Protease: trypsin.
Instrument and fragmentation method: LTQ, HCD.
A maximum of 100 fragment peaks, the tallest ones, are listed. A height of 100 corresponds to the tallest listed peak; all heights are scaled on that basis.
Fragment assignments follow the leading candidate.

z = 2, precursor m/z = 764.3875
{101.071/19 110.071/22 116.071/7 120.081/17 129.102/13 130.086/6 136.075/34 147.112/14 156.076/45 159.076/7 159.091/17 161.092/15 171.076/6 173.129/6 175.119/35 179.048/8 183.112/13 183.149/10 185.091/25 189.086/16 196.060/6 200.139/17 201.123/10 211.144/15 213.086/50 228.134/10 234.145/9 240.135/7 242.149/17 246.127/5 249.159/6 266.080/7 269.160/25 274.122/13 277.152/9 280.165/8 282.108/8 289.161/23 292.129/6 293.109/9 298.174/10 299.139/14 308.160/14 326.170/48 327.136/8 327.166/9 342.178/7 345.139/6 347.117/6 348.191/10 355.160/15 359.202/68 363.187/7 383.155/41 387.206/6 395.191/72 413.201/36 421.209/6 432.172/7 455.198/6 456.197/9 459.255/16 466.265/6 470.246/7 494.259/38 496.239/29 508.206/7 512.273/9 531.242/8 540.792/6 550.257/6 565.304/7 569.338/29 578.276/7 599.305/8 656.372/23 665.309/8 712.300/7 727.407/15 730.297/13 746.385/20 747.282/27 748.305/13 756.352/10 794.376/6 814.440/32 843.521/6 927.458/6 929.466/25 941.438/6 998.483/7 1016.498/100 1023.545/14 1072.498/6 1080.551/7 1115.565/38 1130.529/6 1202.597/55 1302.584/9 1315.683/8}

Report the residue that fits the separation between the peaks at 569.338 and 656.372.
Measured gap 87.034 versus residue mass 87.032: a match to serine (S).

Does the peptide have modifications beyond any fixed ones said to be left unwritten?
No reportable modification.

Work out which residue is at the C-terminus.
Arginine, i.e. R.

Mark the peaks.
* 159.076 = int(SA)
* 173.129 = int(LS-CO)
* 175.119 = y1
* 183.112 = int(LS-H2O)
* 183.149 = int(PL-CO)
* 185.091 = a2
* 201.123 = int(LS)
* 211.144 = int(PL)
* 213.086 = b2
* 298.174 = a3
* 308.160 = b3-H2O
* 326.170 = b3
* 342.178 = y3-NH3
* 359.202 = y3
* 395.191 = b4-H2O
* 413.201 = b4
* 494.259 = b5-H2O
* 512.273 = b5
* 569.338 = y5
* 599.305 = b6
* 656.372 = y6
* 727.407 = y7
* 814.440 = y8
* 929.466 = y9
* 998.483 = y10-H2O
* 1016.498 = y10
* 1115.565 = y11
* 1202.597 = y12
* 1315.683 = y13

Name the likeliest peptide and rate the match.
DPLSVSDSASPIPSR (prob. 99%)

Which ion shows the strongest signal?
Peak m/z 1016.498 -> y10: the last 10 residues (SDSASPIPSR), charge 1+.

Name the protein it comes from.
(thale cress) hypothetical protein (AT9943_LOCUS23186, A0A7G2FN03), residues 68 to 82 (other genes whose proteins hold it: 4).

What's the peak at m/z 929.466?
m/z 929.466, ion y9, the last 9 residues (DSASPIPSR), charge 1+.